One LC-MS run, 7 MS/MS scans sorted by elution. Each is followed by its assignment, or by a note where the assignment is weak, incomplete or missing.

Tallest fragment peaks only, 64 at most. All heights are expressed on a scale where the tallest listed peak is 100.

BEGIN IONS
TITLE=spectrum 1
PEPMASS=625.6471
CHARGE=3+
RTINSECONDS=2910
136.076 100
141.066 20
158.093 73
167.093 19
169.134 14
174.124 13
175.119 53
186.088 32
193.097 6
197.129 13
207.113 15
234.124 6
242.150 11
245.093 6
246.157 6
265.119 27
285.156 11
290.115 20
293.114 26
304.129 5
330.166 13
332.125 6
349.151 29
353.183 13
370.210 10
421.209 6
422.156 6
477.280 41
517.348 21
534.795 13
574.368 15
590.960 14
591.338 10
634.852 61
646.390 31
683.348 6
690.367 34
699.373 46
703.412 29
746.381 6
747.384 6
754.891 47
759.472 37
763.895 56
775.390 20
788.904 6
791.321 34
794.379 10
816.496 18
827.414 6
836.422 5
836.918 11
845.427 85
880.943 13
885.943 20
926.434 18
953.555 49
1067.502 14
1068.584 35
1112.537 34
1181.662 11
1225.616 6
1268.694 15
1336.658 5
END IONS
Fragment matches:
136.08 imm(Y)
845.43 y13++
158.09 a2
634.85 y10++
763.90 y12++
175.12 y1
953.56 y7
754.89 y12-H2O++
699.37 y11++
477.28 y7++
759.47 y6
1068.58 y8
690.37 y11-H2O++
186.09 b2
646.39 y5
349.15 b3
265.12 YE-CO internal
293.11 YE internal
517.35 y4
1268.69 y10
534.80 y8++
880.94 y14++
330.17 ESL internal
836.92 y13-NH3++
1181.66 y9
591.34 y9++
422.16 YEE internal
332.13 b3-NH3
836.42 y13-H2O++
What it could be:
1. NAYEESLDH[Carbamidomethyl]LETLKR (55%)
2. NAYEESLDHLETLK[Carbamidomethyl]R (10%)
3. NAYEESLDHLE[Carbamidomethyl]TLKR (5%)

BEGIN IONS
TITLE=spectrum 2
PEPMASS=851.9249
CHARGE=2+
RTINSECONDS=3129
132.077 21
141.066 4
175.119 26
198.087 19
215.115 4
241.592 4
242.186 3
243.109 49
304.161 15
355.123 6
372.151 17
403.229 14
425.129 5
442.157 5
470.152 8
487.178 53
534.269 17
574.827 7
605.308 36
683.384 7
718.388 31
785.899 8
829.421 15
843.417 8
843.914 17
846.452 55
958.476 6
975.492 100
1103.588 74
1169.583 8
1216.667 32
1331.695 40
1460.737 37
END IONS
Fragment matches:
975.49 y8
1103.59 y9
846.45 y7
487.18 b4
243.11 b2
1331.70 y11
1460.74 y12
605.31 y5
1216.67 y10
718.39 y6
175.12 y1
534.27 y4
372.15 b3
304.16 y2
829.42 y7-NH3
403.23 y3
470.15 b4-NH3
785.90 y13-H2O++
1169.58 b10
843.42 p-NH3++
355.12 b3-NH3
215.12 a2
242.19 LK internal
What it could be:
1. [Carbamidomethyl]-GQEDLKEQLAMVER (70%)

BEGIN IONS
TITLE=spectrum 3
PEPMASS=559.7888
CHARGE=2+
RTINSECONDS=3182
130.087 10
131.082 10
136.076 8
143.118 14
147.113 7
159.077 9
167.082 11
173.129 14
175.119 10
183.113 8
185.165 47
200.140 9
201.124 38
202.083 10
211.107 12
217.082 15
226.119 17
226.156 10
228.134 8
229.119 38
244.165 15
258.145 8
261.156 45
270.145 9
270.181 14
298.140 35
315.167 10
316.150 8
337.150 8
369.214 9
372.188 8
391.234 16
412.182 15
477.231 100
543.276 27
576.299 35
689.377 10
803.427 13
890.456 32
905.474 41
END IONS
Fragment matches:
477.23 y4
261.16 y2
229.12 b2
201.12 a2
298.14 b3-H2O
576.30 y5
890.46 y8
543.28 b5
217.08 SE internal
412.18 b4-H2O
803.43 y7
211.11 b2-H2O
689.38 y6
130.09 y1-NH3
315.17 SNL internal
202.08 SN internal
200.14 NL-CO internal
316.15 b3
372.19 y3-H2O
228.13 NL internal
147.11 y1
What it could be:
1. [Formyl]-TVSNLVSENK (85%)
Elemental formula: C46H79N13O19
Error: +1.4 ppm
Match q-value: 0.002

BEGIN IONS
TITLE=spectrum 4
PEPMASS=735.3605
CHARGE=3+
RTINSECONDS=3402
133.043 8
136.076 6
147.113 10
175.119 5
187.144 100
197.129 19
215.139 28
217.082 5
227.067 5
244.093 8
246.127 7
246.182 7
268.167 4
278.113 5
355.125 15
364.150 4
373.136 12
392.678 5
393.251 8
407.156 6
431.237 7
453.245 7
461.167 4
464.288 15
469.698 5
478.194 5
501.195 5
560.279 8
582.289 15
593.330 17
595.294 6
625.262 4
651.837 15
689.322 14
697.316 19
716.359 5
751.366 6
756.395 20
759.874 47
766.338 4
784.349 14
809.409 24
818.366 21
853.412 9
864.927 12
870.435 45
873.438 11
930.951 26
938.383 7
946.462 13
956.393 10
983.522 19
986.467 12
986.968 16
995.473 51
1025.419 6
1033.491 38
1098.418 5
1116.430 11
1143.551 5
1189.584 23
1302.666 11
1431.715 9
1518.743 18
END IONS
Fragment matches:
187.14 a2
995.47 y16++
759.87 y12++
1033.49 y8
215.14 b2
930.95 y15++
809.41 y13++
1189.58 y9
818.37 y6
197.13 b2-H2O
1518.74 y12
986.97 y16-NH3++
651.84 y10++
355.13 EDQ-H2O internal
689.32 y5
946.46 y7
864.93 y14-NH3++
986.47 y16-H2O++
373.14 EDQ internal
1302.67 y10
873.44 y14++
1431.72 y11
244.09 DQ internal
560.28 y4
431.24 y3
751.37 y12-NH3++
595.29 y9++
716.36 y11++
175.12 y1
217.08 SE internal
What it could be:
1. TLEDQVSELK[Formyl]SKEEEQQR (90%)
Elemental formula: C90H150N26O38
Error: -0.3 ppm
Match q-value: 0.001

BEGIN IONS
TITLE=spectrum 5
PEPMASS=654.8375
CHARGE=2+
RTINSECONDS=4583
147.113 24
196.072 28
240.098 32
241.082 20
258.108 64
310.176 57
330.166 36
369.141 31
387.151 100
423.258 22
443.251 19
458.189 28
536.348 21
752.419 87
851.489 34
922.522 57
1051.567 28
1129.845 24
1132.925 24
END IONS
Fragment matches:
387.15 b3
752.42 y6
258.11 b2
922.52 y8
310.18 y2
330.17 SEL internal
851.49 y7
240.10 b2-H2O
369.14 b3-H2O
458.19 b4
1051.57 y9
147.11 y1
423.26 y3
536.35 y4
241.08 b2-NH3
443.25 SELI internal
What it could be:
1. [Formyl]-TQEAVSELIYK (85%)
Elemental formula: C58H93N13O21
Error: -0.3 ppm
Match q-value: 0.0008

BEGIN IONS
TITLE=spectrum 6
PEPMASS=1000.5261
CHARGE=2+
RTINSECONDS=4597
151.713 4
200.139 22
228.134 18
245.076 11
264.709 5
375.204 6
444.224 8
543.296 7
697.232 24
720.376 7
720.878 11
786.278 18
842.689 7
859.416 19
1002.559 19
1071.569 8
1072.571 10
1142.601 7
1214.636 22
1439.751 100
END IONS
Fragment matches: no ion series assigned
What it could be: none found

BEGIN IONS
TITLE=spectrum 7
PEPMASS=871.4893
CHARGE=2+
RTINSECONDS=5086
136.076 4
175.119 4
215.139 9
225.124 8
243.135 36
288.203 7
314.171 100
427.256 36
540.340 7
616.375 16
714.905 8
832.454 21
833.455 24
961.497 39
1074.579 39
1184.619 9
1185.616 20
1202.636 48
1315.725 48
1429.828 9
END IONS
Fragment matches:
314.17 b3
1315.73 y11
1202.64 y10
961.50 y8
1074.58 y9
243.14 b2
427.26 b4
832.45 y7
1185.62 y10-NH3
616.38 y5
1184.62 y10-H2O
215.14 a2
714.91 y12++
225.12 b2-H2O
288.20 y2
540.34 b5
175.12 y1
What it could be:
1. [Formyl]-TLAILQIESEKAELR (85%)
Elemental formula: C76H132N20O26
Error: +1.1 ppm
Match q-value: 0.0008

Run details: The biological source of the sample is Mus musculus. The study examines homozygous knock-in mice carrying the myofibrillar myopathy-associated filamin C p.W2711X truncation to uncover mechanisms of sarcomeric lesion formation. Type I and type II fibers were laser-microdissected from soleus muscle of homozygous and wild-type mice and compared by label-free spectral-counting proteomics. Experimental condition: material: soleus muscle fiber sarcoplasm, laser-microdissected; extract: tryptic digest. Protease for the digest: trypsin. Instrument = Q Exactive.